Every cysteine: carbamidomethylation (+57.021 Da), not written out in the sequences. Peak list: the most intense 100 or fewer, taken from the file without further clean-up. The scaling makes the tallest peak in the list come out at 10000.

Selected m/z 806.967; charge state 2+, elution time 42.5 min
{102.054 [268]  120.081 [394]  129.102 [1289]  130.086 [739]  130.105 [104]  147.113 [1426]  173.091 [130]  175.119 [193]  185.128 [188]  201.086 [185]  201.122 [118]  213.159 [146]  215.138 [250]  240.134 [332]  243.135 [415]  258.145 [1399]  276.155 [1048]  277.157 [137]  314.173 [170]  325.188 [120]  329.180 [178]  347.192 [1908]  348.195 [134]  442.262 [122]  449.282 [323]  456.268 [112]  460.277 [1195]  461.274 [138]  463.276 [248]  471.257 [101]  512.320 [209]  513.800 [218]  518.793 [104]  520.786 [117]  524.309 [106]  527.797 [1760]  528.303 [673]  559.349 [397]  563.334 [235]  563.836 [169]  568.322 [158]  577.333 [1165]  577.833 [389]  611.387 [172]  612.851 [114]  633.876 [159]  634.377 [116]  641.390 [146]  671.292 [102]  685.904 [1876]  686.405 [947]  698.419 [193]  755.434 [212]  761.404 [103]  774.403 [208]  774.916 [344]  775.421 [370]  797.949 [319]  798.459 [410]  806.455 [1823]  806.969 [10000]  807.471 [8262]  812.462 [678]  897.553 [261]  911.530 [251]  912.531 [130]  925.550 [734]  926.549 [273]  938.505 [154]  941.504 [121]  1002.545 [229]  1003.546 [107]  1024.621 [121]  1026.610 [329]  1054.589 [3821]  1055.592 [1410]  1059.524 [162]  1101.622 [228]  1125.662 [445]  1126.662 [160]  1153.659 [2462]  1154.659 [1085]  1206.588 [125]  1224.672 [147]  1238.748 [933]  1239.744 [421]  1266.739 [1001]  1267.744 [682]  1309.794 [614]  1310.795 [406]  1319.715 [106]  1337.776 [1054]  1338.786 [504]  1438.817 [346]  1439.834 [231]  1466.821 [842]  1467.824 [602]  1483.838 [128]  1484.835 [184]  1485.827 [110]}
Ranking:
1. LELRVSGGLEVLAEK - confident
Formula: C71H125N19O23
Peaks accounted for: 102.054 imm(E); 129.102 y1-H2O; 130.086 y1-NH3; 130.105 y1-H2O M+1; 147.113 y1; 173.091 int. AE-CO; 185.128 int. LA; 201.086 int. AE; 213.159 int. VL; 215.138 a2; 243.135 b2; 258.145 y2-H2O; 276.155 y2; 277.157 y2 M+1; 314.173 int. LAE; 329.180 y3-H2O; 347.192 y3; 348.195 y3 M+1; 442.262 y4-H2O; 460.277 y4; 463.276 b9++; 512.320 b4; 518.793 b10-H2O++; 527.797 b10++; 528.303 b10++ M+1; 559.349 y5; 568.322 b11-H2O++; 577.333 b11++; 577.833 b11++ M+1; 611.387 b5; 633.876 b12++; 634.377 b12++ M+1; 685.904 y13++; 686.405 y13++ M+1; 698.419 b6; 755.434 b7; 798.459 p-NH3++; 806.969 p++; 807.471 p++ M+1; 812.462 b8; 897.553 a9; 925.550 b9; 926.549 b9 M+1; 1002.545 y10; 1003.546 y10 M+1; 1054.589 b10; 1055.592 b10 M+1; 1101.622 y11; 1125.662 a11; 1126.662 a11 M+1; 1153.659 b11; 1154.659 b11 M+1; 1238.748 a12; 1239.744 a12 M+1; 1266.739 b12; 1267.744 b12 M+1; 1337.776 b13; 1338.786 b13 M+1; 1466.821 b14; 1467.824 b14 M+1

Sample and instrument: Sample details: run type: standard. The peptide ions were fragmented by HCD. Source: synthetic peptides.